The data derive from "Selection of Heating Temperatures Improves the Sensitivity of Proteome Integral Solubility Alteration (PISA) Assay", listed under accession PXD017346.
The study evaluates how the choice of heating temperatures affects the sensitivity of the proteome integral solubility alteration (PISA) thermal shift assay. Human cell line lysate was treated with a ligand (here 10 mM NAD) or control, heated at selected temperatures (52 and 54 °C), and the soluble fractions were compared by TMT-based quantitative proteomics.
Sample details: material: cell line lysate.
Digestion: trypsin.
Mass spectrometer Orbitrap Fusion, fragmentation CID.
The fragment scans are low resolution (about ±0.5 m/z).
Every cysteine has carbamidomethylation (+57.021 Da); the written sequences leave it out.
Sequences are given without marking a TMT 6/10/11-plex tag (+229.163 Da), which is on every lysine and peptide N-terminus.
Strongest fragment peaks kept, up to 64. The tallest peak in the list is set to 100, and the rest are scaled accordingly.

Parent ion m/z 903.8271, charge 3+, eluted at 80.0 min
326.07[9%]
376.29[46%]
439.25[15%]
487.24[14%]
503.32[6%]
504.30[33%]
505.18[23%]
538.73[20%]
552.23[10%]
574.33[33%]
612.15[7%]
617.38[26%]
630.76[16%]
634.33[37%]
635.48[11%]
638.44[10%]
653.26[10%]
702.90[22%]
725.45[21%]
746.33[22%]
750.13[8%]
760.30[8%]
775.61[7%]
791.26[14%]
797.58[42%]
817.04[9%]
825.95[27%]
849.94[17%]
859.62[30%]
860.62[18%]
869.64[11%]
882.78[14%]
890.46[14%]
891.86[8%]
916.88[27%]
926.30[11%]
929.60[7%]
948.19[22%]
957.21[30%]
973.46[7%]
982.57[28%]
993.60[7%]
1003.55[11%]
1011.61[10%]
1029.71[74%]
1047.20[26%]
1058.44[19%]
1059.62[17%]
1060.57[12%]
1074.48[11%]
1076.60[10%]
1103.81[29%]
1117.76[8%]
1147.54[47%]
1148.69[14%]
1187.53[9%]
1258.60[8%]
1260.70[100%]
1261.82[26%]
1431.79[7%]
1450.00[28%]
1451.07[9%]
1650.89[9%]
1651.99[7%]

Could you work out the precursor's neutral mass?
With 1.00728 as the proton mass, (m/z − 1.00728) × 3 = 2708.459 Da.

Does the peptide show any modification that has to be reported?
Modifications to report: none.

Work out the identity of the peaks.
376.29: y1 +K, 634.33: y3 +EE, 797.58: y4 +Y, 1011.61: y6 +LT, 1450.00: y10, 725.45: y10^2, 791.26: b5, 890.46: b6 +V, 503.32: b7^2 +D, 1076.60: b8 +A, 1147.54: b9 +A, 574.33: b9^2, 1260.70: b10 +L, 630.76: b10^2, 849.94: b14^2, 957.21: b16^2 +LT, 487.24: y2-H2O, 617.38: y3-NH3, 993.60: y6-H2O, 1431.79: y10-H2O, 1117.76: y18-H2O^2, 1058.44: b8-H2O, 948.19: b16-H2O^2, 1029.71: b17-H2O^2, 635.48: y3 M+1, 1148.69: b9 M+1, 1261.82: b10 M+1, 1451.07: y10 M+1

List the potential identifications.
DLFGEVDAALPLDILTYEEK 99%

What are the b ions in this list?
b5, b6, b7, b8, b9, b10, b14 and b16.

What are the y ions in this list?
y1, y3, y4, y6 and y10.